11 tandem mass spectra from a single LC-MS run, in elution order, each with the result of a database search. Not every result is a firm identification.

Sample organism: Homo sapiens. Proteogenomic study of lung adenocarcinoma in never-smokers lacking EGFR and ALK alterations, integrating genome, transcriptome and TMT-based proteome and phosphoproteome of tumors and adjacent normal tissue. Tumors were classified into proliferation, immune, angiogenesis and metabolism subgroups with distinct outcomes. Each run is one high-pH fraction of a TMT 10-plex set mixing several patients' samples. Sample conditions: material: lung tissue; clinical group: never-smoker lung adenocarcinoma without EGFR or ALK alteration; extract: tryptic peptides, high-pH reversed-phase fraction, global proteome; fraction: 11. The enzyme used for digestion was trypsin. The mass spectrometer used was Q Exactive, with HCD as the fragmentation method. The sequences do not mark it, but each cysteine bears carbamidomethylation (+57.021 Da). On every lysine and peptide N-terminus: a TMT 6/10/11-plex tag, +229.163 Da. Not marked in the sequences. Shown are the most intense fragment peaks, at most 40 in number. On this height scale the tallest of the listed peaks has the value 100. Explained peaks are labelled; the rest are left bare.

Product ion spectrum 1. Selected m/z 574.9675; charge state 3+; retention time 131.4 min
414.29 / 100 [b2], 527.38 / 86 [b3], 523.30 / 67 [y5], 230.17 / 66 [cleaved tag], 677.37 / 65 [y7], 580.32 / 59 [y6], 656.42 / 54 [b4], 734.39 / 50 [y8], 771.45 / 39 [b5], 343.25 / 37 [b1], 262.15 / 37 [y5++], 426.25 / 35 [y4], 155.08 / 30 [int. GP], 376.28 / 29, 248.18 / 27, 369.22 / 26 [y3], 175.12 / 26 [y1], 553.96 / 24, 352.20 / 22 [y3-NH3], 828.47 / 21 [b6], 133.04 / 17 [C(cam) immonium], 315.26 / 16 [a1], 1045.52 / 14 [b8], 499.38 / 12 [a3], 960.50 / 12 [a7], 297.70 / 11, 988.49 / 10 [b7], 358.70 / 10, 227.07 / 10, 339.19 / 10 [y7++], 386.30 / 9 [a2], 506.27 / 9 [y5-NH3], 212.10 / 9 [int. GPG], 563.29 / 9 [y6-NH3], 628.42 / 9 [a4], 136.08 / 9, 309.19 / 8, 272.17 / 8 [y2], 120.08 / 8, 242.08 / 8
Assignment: LALEDGCGPGPGPPR with an M+1 precursor
Confidence in the match: firm
Next best: none in contention
Chemical formula: C71[13C]4H121N20[15N]O23S; Explained intensity: 87%; Cleavages seen: 14 of 14

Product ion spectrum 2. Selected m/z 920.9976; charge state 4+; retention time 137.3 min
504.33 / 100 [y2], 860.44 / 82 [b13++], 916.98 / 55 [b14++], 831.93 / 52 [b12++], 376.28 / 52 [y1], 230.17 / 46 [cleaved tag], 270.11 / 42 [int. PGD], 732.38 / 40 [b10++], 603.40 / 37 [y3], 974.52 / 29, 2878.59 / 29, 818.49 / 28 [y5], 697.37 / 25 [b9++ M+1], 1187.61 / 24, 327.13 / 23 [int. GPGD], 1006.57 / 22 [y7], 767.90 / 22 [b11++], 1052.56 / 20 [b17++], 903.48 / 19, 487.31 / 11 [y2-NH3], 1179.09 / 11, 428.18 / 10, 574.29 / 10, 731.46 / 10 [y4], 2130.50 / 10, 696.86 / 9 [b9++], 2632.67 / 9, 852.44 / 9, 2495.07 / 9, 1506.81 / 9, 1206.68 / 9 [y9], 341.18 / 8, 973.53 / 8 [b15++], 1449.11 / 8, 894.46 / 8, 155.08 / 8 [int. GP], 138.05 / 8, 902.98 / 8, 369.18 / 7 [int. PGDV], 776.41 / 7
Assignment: RQQHEQLNEAAQGILTGPGDVSLSTSQVQK with an M+3 precursor
Confidence in the match: firm
Next best: none in contention
Chemical formula: C150[13C]8H263N45[15N]2O53; Explained intensity: 76%; Cleavages seen: 15 of 29

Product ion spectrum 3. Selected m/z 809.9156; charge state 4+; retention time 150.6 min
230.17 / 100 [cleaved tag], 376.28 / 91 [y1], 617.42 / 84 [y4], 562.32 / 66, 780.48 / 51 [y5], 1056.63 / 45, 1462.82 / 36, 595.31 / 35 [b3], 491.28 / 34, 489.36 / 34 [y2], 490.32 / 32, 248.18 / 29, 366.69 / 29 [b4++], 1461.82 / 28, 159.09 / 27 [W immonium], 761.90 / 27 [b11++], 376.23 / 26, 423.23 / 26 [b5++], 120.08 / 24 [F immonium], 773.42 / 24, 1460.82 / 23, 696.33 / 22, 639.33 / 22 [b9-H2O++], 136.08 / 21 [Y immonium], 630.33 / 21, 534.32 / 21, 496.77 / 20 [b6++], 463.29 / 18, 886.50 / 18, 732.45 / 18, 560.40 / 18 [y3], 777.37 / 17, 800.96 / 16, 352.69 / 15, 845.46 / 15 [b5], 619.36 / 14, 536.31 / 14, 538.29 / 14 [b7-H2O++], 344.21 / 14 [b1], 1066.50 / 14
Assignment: NNHHLFTTTINLNSM(+15.99)NDGWYGALK with an M+1 precursor
Confidence in the match: fair
Next best: NNHHLFTTTINLNSMNDGW(+15.99)YGALK with an M+1 precursor - speculative

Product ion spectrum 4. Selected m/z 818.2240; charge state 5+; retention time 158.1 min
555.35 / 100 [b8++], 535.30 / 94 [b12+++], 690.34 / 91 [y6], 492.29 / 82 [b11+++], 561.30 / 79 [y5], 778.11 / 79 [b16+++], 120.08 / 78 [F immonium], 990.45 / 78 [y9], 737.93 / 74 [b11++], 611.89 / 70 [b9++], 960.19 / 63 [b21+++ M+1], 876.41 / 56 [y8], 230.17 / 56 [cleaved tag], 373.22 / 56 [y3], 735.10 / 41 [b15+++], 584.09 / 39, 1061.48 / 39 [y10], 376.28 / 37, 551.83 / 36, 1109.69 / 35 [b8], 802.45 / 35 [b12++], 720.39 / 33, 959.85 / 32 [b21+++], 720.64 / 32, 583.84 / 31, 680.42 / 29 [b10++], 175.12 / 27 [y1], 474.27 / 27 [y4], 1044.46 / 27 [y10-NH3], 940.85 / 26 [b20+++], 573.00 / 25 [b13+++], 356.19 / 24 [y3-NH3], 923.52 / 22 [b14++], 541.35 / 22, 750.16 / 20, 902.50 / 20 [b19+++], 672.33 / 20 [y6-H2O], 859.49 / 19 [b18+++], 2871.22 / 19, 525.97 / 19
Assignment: LLRPSLAELHDELEKEPFEDGFANGEESTPTR with an M+2 precursor
Confidence in the match: firm
Next best: none in contention
Chemical formula: C174[13C]8H284N44[15N]2O60; Explained intensity: 84%; Cleavages seen: 21 of 31

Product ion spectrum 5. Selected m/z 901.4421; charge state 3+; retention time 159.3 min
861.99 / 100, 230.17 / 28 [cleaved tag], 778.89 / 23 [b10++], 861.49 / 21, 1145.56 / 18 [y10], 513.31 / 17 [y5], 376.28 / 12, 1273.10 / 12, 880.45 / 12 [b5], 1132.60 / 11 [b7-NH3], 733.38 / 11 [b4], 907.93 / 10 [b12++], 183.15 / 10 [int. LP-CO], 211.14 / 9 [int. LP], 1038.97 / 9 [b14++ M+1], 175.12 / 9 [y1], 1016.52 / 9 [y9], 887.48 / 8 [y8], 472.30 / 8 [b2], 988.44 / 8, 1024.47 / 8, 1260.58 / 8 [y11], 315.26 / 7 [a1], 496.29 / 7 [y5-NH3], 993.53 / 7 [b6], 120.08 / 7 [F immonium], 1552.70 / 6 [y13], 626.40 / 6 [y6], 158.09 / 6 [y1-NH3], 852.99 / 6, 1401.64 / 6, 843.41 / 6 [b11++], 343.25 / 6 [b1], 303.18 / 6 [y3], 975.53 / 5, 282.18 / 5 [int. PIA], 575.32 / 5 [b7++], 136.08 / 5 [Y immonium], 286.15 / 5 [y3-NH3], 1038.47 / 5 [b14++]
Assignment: LETCFLRYEDEECTLPIAGR with an M+1 precursor
Confidence in the match: firm
Next best: none in contention
Chemical formula: C114[13C]4H186N29[15N]O38S2; Explained intensity: 62%; Cleavages seen: 14 of 19

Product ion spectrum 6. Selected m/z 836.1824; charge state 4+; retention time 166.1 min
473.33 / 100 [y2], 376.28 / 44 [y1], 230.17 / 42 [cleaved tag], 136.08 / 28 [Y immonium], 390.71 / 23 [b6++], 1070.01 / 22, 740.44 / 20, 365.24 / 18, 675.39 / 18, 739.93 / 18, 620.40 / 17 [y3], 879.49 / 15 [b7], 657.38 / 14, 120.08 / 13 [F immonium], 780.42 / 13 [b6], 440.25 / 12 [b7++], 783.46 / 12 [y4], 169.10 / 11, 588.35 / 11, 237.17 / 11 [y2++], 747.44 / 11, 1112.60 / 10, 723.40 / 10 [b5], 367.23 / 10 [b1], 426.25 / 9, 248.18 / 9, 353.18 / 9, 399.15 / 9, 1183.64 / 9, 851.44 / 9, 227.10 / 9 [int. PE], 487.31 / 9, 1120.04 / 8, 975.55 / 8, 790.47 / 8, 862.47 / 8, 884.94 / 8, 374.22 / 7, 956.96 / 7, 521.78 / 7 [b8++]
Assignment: HLGADGVYLDDLTDM(+15.99)DPEVAALYFPK with an M+2 precursor
Confidence in the match: fair
Next best: HLGADGVYLDDLTDMDP(+15.99)EVAALYFPK with an M+2 precursor - speculative

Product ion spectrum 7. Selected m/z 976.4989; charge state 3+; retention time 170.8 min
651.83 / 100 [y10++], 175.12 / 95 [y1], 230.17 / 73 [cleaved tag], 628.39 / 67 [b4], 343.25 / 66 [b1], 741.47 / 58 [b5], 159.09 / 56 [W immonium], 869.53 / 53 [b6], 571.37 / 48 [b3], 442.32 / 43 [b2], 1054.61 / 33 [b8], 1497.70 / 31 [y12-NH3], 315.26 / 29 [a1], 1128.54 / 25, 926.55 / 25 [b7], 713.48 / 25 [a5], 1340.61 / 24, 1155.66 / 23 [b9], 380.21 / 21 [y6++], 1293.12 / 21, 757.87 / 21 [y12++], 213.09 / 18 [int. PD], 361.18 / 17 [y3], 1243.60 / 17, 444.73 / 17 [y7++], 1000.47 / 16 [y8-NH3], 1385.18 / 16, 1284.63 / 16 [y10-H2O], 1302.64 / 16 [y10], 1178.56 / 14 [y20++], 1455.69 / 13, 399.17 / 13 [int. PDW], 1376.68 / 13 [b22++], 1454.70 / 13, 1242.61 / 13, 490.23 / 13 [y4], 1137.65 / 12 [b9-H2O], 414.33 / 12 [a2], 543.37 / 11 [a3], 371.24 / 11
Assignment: LVEGLQGQTWAPDWVEELREADR with an M+1 precursor
Confidence in the match: firm
Next best: none in contention
Chemical formula: C127[13C]4H201N34[15N]O41; Explained intensity: 87%; Cleavages seen: 16 of 22

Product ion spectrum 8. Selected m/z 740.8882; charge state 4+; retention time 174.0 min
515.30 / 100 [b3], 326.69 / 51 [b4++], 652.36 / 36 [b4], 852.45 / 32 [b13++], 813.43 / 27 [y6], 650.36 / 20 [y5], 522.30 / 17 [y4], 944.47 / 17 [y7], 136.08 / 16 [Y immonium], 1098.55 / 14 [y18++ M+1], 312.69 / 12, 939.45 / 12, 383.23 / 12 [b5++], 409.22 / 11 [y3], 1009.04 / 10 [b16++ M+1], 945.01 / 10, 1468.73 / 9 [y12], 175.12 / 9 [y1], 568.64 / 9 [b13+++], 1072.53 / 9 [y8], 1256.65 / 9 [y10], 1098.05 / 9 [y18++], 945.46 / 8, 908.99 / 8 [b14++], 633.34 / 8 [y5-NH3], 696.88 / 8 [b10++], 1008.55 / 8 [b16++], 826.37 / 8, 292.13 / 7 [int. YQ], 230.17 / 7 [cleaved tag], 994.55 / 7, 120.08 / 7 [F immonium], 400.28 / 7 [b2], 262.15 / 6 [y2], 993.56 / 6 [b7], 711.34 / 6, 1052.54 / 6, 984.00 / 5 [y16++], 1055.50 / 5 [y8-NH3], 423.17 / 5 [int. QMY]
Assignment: GLDHLLDENRVPDLAQMYQLFSR with an M+1 precursor
Confidence in the match: firm
Next best: none in contention
Chemical formula: C128[13C]4H208N35[15N]O39S; Explained intensity: 88%; Cleavages seen: 17 of 22

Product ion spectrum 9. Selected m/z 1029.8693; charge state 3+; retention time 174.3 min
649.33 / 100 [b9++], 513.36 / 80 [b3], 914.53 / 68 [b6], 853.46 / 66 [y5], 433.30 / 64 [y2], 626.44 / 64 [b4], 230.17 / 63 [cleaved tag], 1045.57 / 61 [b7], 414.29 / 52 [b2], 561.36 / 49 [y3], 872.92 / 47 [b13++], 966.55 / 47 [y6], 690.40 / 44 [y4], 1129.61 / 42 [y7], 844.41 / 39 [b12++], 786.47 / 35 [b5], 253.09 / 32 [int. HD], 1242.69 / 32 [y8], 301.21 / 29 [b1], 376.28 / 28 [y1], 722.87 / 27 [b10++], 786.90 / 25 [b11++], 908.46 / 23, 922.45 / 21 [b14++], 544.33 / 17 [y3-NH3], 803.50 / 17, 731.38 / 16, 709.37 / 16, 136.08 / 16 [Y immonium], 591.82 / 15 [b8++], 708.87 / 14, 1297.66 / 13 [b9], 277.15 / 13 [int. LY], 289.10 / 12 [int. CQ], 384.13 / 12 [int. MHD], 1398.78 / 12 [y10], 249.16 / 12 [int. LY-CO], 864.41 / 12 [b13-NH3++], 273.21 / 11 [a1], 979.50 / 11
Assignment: ALVLCQMHDFQDGVLYLYEQGK with an M+2 precursor
Confidence in the match: firm
Next best: none in contention
Chemical formula: C134[13C]8H219N31[15N]2O39S2; Explained intensity: 93%; Cleavages seen: 21 of 21

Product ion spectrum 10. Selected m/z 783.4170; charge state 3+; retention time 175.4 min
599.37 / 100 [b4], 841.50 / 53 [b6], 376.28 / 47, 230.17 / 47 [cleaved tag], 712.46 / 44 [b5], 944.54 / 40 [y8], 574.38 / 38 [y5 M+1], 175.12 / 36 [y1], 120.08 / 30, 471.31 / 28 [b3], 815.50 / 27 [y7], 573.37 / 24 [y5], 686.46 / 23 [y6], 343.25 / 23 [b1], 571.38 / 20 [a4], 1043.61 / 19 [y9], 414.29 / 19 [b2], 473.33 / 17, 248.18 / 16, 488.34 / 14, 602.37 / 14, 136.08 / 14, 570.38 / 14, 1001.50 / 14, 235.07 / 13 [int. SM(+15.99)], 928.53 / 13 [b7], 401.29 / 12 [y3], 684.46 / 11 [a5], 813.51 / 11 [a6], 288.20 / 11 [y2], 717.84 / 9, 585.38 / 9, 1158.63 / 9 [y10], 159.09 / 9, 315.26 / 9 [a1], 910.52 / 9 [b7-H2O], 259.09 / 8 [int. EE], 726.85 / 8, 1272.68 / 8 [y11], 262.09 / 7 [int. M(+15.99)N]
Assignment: LAGQLESM(+15.99)NDVEELTALLR with an M+1 precursor
Confidence in the match: firm
Next best: none in contention
Chemical formula: C97[13C]4H172N25[15N]O35S; Explained intensity: 76%; Cleavages seen: 17 of 18

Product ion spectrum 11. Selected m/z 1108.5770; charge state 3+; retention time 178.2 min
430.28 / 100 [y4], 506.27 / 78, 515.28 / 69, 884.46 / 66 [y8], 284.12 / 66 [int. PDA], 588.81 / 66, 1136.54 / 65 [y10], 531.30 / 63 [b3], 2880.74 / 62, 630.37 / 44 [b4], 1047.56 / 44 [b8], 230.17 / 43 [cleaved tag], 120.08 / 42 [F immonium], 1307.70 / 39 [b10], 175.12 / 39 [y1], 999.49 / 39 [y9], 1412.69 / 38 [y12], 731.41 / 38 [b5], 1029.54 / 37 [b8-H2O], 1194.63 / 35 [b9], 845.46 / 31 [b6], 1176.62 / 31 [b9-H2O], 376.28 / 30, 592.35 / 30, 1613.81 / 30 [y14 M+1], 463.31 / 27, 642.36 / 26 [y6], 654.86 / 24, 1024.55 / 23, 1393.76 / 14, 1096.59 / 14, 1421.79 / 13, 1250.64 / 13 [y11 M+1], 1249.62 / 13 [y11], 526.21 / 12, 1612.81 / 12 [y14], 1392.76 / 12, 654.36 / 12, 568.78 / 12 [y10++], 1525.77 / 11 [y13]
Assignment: SVDVTNTTFLLM(+15.99)AASIYLHDQNPDAALR with an M+2 precursor
Confidence in the match: firm
Next best: none in contention
Chemical formula: C143[13C]4H234N37[15N]O47S; Explained intensity: 67%; Cleavages seen: 17 of 27